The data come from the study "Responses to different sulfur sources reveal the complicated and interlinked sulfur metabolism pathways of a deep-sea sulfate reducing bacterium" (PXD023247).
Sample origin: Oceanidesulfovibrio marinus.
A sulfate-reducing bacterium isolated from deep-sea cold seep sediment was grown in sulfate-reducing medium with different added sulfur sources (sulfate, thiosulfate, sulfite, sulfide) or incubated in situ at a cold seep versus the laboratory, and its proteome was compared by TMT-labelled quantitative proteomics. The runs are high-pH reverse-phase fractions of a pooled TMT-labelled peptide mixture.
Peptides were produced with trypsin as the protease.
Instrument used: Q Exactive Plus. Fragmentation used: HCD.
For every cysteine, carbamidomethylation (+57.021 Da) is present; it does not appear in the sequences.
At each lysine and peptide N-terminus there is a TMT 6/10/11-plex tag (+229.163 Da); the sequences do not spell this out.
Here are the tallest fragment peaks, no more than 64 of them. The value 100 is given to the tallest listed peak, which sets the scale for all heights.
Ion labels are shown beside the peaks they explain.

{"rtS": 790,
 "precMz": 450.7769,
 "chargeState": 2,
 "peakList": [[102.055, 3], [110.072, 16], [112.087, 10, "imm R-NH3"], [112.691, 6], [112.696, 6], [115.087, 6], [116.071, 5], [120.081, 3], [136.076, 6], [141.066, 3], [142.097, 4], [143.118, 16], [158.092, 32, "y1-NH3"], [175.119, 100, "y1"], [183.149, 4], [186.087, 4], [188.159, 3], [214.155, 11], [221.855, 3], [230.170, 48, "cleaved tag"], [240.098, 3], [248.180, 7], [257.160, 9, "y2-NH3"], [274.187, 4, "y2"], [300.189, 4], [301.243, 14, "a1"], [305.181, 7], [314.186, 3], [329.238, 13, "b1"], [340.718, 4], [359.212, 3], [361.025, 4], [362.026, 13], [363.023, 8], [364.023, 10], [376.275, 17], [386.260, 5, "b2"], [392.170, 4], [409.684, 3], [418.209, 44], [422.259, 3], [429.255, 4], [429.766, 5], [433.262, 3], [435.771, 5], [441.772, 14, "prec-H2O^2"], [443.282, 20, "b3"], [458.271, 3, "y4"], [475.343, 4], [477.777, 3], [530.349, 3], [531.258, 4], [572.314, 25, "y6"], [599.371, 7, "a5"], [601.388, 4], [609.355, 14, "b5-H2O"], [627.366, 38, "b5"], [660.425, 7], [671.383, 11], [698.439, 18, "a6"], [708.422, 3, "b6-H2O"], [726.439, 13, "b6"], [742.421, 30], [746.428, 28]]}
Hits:
1. VGGPSVR	confident
Molecular formula: C36[13C]4H70N11[15N]O11
Mass error: +0.1 ppm
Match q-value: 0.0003
Measured neutral mass: 899.539 Da
Order taken from the database: P4-S5